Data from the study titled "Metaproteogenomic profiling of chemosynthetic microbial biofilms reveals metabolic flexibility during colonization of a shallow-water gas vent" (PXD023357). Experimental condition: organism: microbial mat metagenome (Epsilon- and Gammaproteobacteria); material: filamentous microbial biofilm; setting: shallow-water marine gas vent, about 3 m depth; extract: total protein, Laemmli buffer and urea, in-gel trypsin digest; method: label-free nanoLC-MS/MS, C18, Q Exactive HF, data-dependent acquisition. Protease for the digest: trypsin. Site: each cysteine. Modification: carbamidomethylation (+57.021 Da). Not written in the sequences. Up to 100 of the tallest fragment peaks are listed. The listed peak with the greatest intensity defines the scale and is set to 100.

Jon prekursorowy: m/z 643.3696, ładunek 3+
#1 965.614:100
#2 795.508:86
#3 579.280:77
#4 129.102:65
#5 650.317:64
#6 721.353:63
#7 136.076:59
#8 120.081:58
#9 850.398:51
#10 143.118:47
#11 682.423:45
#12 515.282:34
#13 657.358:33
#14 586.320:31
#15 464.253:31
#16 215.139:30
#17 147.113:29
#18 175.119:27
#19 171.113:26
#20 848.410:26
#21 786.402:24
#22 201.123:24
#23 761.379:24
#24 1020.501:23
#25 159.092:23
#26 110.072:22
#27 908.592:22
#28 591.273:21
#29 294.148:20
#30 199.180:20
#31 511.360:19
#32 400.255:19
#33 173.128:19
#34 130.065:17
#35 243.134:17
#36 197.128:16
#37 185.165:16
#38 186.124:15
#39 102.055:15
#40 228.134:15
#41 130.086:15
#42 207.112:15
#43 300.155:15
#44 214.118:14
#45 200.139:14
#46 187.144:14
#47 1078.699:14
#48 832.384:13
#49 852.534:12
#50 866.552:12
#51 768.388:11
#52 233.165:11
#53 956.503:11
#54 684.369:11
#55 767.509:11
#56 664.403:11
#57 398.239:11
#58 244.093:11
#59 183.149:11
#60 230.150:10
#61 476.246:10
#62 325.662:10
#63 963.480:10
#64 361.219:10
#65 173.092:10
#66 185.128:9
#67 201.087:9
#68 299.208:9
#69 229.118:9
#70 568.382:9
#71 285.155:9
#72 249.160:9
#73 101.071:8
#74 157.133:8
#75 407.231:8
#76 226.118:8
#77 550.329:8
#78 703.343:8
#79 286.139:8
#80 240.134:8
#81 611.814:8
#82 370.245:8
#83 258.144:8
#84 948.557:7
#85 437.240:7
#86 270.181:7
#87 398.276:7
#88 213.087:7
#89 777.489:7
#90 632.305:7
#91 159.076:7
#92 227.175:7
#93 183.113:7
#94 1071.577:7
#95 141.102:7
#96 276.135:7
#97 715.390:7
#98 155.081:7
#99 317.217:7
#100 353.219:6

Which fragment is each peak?
102.06 imm E, 129.10 y1-18, 130.09 y1-17, 141.10 b3-18^2, 147.11 y1, 183.11 b2-17, 200.14 b2, 228.13 int. IGG, 230.15 y2-64, 244.09 int. AN(+0.98)G, 270.18 int. AVV, 276.14 y2-18, 285.16 int. IGGG, 286.14 int. N(+0.98)GL, 294.15 y2, 299.21 b3, 300.16 int. GLE, 325.66 y6^2, 398.28 b4, 400.26 y4-64, 407.23 y3, 464.25 y4, 511.36 b5, 515.28 y5-64, 568.38 b6, 579.28 y5, 586.32 y6-64, 650.32 y6, 657.36 y7-64, 682.42 b8, 721.35 y7, 767.51 a9, 786.40 y8-64, 795.51 b9, 832.38 y8-18, 850.40 y8, 908.59 b10, 956.50 y10-64, 963.48 y9, 965.61 b11, 1020.50 y10, 1078.70 b12

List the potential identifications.
1. KAVVIGGGLLGLEAAN(+0.98)GLM(+15.99)K, near certain, 99%

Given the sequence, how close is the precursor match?
Calculation gives m/z 643.3677, hence an error of +3.0 ppm.

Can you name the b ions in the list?
b2, b3, b4, b5, b6, b8, b9, b10, b11 and b12.

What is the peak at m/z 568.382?
The ion b6 accounts for m/z 568.382: the first 6 residues (KAVVIG), charge 1+.